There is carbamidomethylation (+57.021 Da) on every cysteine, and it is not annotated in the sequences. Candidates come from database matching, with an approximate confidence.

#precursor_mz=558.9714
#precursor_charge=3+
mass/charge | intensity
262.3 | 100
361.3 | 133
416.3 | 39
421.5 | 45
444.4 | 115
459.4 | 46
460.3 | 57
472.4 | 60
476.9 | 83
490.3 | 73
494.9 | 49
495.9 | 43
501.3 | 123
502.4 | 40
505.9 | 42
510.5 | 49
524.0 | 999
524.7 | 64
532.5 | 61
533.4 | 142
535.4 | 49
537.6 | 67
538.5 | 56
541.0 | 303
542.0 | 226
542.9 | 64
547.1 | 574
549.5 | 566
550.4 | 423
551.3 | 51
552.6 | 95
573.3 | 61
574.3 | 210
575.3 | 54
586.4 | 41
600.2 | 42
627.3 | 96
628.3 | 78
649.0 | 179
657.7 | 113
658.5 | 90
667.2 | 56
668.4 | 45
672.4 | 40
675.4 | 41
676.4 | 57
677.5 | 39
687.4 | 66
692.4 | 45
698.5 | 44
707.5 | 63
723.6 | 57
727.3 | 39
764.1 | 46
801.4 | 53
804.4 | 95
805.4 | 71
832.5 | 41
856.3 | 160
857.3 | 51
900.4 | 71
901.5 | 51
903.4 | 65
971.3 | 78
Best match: EIQKGETTTLNVVSR
ID confidence: 0.99
PTMs: none; Calculated monoisotopic mass: 1673.8948 Da; Explained intensity: 14%; Backbone bonds with an ion: 6 of 14; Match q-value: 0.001; Measured neutral mass: 1673.892 Da; Order not fixed by the main ion series: E1-T8, S14-R15
Ions assigned:
y5: 574.3
b12-H2O(2+): 649.0
y3: 361.3
b8(2+): 444.4
y2: 262.3
y6: 687.4
b13(2+): 707.5
y4: 460.3
y5 iso1: 575.3
b9(2+): 494.9

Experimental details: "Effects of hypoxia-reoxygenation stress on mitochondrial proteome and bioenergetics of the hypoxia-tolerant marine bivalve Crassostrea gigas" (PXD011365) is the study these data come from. The sample under study is from Magallana gigas. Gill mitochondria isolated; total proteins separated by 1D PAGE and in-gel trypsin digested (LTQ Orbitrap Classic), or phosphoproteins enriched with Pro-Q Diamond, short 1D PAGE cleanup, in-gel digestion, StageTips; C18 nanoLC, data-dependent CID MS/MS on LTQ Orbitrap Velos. Recorded for this sample: material: gill mitochondria; extract: phosphoprotein-enriched mitochondrial proteins. Cleavage enzyme: trypsin. Fragment masses are of low resolution, good to about 0.5 m/z.